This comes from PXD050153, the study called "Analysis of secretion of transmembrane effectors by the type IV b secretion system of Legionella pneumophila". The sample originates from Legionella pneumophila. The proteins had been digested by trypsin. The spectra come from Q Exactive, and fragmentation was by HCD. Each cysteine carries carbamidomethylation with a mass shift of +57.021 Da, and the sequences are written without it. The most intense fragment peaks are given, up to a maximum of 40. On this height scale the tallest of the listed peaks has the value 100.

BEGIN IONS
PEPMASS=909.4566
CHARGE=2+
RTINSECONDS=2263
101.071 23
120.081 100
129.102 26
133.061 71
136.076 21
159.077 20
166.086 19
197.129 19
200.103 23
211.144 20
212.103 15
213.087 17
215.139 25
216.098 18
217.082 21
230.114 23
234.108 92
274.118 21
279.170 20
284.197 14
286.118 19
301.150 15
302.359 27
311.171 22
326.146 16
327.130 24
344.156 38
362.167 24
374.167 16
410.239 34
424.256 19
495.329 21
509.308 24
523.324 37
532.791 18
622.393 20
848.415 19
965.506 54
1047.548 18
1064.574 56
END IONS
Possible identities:
1. LPVNVVNNDVFSSAQTN: 0.99
Molecular formula: C78H124N22O28
Theoretical neutral mass: 1816.8955 Da
Matched intensity: 75%
Cleavages seen: 9 of 16
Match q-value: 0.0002
Neutral mass: 1816.899 Da
What each peak is:
101.071 → imm. Q
120.081 → imm. F
133.061 → y1
159.077 → int(SA)
197.129 → int(PV)
200.103 → int(AQ)
211.144 → b2
212.103 → int(QT-H2O)
216.098 → y2-H2O
217.082 → y2-NH3
230.114 → int(QT)
234.108 → y2
301.150 → int(AQT)
311.171 → int(PVN)
344.156 → y3-H2O
362.167 → y3
374.167 → int(SSAQ)
410.239 → int(PVNV)
424.256 → b4
495.329 → a5
509.308 → int(PVNVV)
523.324 → b5
622.393 → b6
965.506 → b9
1047.548 → b10-NH3
1064.574 → b10